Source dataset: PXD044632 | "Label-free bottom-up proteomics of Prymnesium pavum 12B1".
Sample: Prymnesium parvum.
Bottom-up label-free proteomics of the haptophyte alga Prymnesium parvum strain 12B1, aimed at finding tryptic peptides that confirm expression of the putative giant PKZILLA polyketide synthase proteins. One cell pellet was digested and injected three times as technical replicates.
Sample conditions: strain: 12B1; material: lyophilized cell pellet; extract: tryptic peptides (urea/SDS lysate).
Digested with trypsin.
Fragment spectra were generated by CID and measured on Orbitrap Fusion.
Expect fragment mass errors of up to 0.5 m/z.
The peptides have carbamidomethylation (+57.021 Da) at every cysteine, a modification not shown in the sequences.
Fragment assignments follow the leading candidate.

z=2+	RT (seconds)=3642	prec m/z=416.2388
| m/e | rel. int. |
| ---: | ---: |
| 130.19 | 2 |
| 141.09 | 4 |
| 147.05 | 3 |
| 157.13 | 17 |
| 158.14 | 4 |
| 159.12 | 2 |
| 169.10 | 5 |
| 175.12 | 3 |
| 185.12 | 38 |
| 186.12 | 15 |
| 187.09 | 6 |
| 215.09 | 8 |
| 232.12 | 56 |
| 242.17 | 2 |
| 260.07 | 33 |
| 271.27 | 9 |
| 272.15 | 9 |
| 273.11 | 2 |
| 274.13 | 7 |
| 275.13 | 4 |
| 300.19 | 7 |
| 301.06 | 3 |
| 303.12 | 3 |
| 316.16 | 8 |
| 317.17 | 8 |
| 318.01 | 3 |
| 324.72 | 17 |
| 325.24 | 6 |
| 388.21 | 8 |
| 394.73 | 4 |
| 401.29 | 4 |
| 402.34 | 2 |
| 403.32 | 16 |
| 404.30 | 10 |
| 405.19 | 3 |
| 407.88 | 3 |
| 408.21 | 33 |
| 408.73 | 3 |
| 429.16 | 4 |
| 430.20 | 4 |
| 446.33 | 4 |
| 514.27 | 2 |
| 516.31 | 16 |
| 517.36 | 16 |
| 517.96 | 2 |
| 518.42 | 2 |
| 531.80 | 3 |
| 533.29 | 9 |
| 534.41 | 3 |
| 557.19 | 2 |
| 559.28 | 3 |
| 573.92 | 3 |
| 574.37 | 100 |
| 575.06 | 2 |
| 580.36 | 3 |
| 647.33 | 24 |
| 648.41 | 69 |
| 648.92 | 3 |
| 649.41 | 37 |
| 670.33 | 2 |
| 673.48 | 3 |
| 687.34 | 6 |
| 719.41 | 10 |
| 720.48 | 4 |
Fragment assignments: 157.13 a2 or y1-H2O | 175.12 y1 | 185.12 b2 | 274.13 y2 | 316.16 b3 | 401.29 a4 | 403.32 y3 | 408.21 precursor-NH3++ | 429.16 b4 | 516.31 y4 | 647.33 y5
Candidate peptides:
1. LAMIEVR (prob. 0.85)
2. none of these (prob. 0.15)
Formula: C36H66N10O10S
Calculated monoisotopic mass: 830.4684 Da
Precursor error: -6.4 ppm
Matched intensity: 24%
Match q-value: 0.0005
Observed mass: 830.463 Da
Order taken from the database: L1-A2